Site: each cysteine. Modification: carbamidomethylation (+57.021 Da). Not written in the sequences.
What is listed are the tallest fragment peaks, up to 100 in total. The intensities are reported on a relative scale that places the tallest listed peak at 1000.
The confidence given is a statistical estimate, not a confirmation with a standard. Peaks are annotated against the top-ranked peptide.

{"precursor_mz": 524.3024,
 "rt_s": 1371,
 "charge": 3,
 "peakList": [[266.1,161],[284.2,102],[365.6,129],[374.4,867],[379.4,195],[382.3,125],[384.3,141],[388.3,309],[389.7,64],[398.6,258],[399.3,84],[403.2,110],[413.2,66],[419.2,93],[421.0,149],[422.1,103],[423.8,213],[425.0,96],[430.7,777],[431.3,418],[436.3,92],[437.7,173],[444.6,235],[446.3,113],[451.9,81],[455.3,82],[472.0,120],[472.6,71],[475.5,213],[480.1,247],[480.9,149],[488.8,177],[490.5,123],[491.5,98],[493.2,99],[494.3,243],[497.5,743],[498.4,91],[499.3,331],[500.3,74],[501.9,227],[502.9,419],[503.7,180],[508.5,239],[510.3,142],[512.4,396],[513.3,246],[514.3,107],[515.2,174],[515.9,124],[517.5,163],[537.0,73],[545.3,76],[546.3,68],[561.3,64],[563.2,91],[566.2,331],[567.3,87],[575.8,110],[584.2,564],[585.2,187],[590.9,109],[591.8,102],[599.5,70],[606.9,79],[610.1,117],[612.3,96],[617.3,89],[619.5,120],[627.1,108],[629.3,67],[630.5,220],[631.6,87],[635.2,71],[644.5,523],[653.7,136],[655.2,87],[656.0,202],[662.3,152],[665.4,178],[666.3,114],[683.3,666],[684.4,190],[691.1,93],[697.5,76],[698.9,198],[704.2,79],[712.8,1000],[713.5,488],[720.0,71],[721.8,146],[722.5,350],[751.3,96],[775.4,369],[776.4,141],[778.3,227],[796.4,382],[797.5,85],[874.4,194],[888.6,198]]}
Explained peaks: y2 +HK at 284.2 | y4 +YH at 584.2 | y5 +V at 683.3 | y6 +L at 796.4 | y6++ at 398.6 | y7++ +I at 455.3 | y8++ +Y at 537.0 | b3 +RKV at 384.3 | b4 +D at 499.3 | b5 +Y at 662.3 | b6 +I at 775.4 | b6++ at 388.3 | b7 +L at 888.6 | b8++ +V at 494.3 | b9++ +Y at 575.8 | b10++ +H at 644.5 | b11++ +H at 712.8 | y3-H2O at 403.2 | y4-H2O at 566.2 | y6-H2O++ at 389.7 | y2-H2O or y6+++ at 266.1 | b4 13C at 500.3 | y4-H2O 13C at 567.3 | y4 13C at 585.2 | y5 13C at 684.4 | b6 13C at 776.4 | y6 13C at 797.5
Assignment: RKVDYILVYHHK
Estimated confidence: confident, 99%
Modifications: none | Chemical formula: C74H115N21O17 | Calculated monoisotopic mass: 1569.8780 Da | Mass error: +4.7 ppm | Explained intensity: 35% | From protein: Anoctamin-1 (ANO1, Q5XXA6) | Species: Homo sapiens | Order taken from the database: R1-V3

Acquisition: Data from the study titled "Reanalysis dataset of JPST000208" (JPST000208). Biological source: Homo sapiens. Conditions of this sample: material: cultured cells; health: colorectal cancer; mixed cell lines: SW480 (non-metastatic) and SW620 (metastatic). Cleaved with trypsin. MS instrument: LTQ Orbitrap Velos. Fragment masses are of low resolution, good to about 0.5 m/z.